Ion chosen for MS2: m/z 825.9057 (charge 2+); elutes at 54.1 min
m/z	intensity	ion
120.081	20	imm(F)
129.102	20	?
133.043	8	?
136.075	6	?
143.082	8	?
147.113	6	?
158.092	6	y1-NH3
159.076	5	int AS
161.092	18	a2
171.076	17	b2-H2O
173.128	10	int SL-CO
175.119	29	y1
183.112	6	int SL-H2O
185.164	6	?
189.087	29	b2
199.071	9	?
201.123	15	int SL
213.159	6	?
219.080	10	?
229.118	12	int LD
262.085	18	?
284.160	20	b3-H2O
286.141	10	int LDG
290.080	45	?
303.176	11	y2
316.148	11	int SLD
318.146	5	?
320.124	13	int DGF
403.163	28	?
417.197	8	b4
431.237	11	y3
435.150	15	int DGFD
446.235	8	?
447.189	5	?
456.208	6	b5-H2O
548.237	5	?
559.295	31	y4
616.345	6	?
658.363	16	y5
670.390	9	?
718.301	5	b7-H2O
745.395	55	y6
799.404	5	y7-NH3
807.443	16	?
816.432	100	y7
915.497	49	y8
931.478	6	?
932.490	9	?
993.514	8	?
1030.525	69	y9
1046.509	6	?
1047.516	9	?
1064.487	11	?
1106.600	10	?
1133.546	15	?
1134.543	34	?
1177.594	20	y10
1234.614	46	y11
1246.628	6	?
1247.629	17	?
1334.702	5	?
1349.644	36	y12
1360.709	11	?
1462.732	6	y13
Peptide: TSLDGFDVASVQQQR (prob. 99%)
PTMs: none
Chemical formula: C69H111N21O26
Calculated mass: 1649.8009 Da
Explained intensity: 66%
Cleavages seen: 13 of 14
Species: Homo sapiens
Observed mass: 1649.797 Da

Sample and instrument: In terms of species, the sample is from Homo sapiens. Leukocyte subsets isolated from blood by positive magnetic enrichment of CD14, CD4, CD8, CD19 and CD56; quantitative proteome analysis by LC-MS/MS on a Q Exactive. Sample conditions: clinical group: rheumatoid arthritis; material: CD4+ T cells; treatment: tocilizumab; time: 4 months; method: LC-MS/MS Q Exactive. Ions fragmented via HCD.